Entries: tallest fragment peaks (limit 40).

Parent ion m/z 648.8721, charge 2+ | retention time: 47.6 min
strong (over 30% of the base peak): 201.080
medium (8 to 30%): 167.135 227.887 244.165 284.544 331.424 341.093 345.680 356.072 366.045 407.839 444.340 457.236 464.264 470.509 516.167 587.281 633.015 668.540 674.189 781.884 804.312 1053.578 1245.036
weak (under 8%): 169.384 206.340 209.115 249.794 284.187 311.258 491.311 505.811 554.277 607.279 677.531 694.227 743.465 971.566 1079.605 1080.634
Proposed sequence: N[Deamidated]PLDLSLSLVPK
How sure: 0.30
Could also be: none of these (0.70)
Measured neutral mass: 1295.730 Da
Ion assignments:
244.165 → y2
554.277 → b5
743.465 → y7
971.566 → y9
1053.578 → b10

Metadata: Sample: Bombyx mori. The proteins were cleaved with trypsin. Mass spectrometer used: LTQ Orbitrap.